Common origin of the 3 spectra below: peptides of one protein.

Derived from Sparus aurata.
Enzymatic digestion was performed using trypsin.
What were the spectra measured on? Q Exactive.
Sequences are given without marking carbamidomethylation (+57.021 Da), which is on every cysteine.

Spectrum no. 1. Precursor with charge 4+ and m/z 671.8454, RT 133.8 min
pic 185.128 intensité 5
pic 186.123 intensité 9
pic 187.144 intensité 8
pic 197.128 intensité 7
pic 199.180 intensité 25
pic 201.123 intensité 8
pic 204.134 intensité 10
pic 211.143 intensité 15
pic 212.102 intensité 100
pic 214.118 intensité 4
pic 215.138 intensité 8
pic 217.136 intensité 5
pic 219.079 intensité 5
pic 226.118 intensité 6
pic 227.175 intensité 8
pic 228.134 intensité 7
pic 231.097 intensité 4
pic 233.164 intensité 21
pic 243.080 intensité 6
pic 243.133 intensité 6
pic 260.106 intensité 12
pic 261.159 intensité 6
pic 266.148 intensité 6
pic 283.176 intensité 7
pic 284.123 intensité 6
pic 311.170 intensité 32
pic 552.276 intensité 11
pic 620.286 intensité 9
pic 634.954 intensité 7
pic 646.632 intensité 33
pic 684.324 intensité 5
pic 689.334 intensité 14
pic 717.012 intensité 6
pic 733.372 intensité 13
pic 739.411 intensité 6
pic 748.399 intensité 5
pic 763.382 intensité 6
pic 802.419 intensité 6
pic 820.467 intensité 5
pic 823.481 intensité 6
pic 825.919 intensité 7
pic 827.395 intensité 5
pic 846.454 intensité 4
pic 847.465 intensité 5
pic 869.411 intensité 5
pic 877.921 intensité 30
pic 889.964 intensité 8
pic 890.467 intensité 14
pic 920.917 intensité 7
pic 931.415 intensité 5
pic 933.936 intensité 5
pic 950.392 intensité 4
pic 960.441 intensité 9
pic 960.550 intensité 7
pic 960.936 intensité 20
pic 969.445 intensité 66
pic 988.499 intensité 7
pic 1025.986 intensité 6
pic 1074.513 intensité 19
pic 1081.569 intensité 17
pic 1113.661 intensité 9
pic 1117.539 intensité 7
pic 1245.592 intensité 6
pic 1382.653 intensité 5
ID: LLPNVPLPSEQNHQEWLHTFER (99%)
Matched peaks: 226.118 is y3²⁺, 552.276 is y4, 689.334 is y5, 802.419 is y6, 988.499 is y7, 1117.539 is y8, 1245.592 is y9, 1382.653 is y10, 920.917 is y14²⁺, 969.445 is y15²⁺, 646.632 is y15³⁺, 1025.986 is y16²⁺, 684.324 is y16³⁺, 1074.513 is y17²⁺, 227.175 is b2, 960.441 is y15-H2O²⁺, 960.936 is y15-NH3²⁺, 199.180 is a2, 311.170 is internal PNV

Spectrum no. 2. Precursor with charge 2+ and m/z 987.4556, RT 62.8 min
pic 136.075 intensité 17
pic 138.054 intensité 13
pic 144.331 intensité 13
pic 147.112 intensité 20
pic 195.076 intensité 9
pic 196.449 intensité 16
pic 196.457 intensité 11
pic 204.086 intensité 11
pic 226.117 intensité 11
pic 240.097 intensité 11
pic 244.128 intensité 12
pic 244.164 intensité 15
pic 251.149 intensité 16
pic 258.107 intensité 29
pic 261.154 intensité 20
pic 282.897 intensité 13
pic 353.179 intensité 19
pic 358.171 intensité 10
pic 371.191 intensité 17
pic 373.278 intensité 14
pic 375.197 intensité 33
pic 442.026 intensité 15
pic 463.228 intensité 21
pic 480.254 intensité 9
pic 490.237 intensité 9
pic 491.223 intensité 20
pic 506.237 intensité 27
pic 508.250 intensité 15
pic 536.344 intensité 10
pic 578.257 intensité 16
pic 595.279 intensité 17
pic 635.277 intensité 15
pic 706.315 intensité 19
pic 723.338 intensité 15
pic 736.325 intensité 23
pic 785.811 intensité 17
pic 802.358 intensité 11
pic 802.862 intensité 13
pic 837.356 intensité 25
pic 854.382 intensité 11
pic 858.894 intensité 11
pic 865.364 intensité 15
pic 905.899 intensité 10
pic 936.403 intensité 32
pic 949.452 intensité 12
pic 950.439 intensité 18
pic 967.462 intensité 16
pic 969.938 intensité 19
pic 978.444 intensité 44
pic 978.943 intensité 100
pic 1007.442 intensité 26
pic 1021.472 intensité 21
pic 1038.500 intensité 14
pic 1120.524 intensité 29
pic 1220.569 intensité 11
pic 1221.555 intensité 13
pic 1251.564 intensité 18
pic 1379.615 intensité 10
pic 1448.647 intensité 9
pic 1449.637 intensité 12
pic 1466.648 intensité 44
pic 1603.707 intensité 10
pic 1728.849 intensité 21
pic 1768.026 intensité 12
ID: QELHSQMLAAETEMNNK (99%)
Matched peaks: 147.112 is y1, 261.154 is y2, 375.197 is y3, 506.237 is y4, 635.277 is y5, 736.325 is y6, 865.364 is y7, 936.403 is y8, 1007.442 is y9, 1120.524 is y10, 1251.564 is y11, 1379.615 is y12, 1466.648 is y13, 1603.707 is y14, 802.358 is y14²⁺, 858.894 is y15²⁺, 258.107 is b2, 371.191 is b3, 508.250 is b4, 595.279 is b5, 723.338 is b6, 854.382 is b7, 967.462 is b8, 1038.500 is b9, 244.128 is y2-NH3, 358.171 is y3-NH3, 1448.647 is y13-H2O, 1449.637 is y13-NH3, 240.097 is b2-H2O, 353.179 is b3-H2O, 490.237 is b4-H2O, 491.223 is b4-NH3, 578.257 is b5-NH3, 706.315 is b6-NH3, 837.356 is b7-NH3, 949.452 is b8-H2O, 950.439 is b8-NH3, 1021.472 is b9-NH3, 1220.569 is b11-H2O, 1221.555 is b11-NH3, 480.254 is a4, 978.444 is prec-H2O²⁺, 978.943 is prec-NH3²⁺, 251.149 is internal LH, 802.862 is y14²⁺ iso1

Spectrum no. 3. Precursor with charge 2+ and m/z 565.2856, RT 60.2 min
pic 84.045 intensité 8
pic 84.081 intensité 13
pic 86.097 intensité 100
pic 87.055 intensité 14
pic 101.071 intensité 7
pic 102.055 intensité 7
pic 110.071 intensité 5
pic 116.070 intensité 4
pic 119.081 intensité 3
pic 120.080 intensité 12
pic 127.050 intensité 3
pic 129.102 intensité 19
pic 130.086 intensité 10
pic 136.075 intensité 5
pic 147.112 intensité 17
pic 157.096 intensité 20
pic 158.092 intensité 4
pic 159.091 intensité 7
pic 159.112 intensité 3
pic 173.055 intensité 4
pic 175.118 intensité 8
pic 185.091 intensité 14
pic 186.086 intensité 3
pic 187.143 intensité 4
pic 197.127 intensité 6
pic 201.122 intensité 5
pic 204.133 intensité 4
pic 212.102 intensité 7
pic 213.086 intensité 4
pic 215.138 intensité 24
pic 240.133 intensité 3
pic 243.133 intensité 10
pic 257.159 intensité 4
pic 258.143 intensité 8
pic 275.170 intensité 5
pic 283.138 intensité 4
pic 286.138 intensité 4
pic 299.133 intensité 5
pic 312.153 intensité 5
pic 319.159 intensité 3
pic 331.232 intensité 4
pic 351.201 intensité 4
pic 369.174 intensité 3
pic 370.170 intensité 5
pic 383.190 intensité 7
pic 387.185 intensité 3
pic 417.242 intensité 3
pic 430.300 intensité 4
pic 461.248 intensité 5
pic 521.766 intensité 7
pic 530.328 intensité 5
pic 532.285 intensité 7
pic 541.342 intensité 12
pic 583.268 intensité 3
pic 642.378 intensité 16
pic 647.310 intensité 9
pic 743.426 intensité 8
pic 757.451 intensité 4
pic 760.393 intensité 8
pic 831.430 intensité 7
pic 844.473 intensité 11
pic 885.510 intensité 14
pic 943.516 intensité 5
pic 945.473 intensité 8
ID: SPNALDAWQK (99%)
Matched peaks: 147.112 is y1, 275.170 is y2, 461.248 is y3, 532.285 is y4, 647.310 is y5, 760.393 is y6, 831.430 is y7, 945.473 is y8, 521.766 is y9²⁺, 185.091 is b2, 299.133 is b3, 370.170 is b4, 129.102 is y1-H2O, 130.086 is y1-NH3, 257.159 is y2-H2O, 258.143 is y2-NH3, 157.096 is a2, 158.092 is internal NA-CO, 186.086 is internal NA, 212.102 is internal PN, 283.138 is internal PNA, 84.045 is immonium Q-NH3, 84.081 is immonium K-NH3, 86.097 is immonium L/I, 87.055 is immonium N, 101.071 is immonium Q, 159.091 is immonium W
Looks chimeric with: GDITTPDVAIK/2 at m/z 565.31, with 173.055 is b2, 286.138 is b3, 331.232 is y3, 387.185 is b4, 430.300 is y4, 642.378 is y6, 743.426 is y7, 844.473 is y8

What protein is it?
Kinectin 1 (KTN1, A0A671USX8).

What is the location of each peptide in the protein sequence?
SPNALDAWQK (356-365), QELHSQMLAAETEMNNK (563-579), LLPNVPLPSEQNHQEWLHTFER (986-1007).

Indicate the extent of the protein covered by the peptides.
Covered: 49 of 1271 residues = 4%.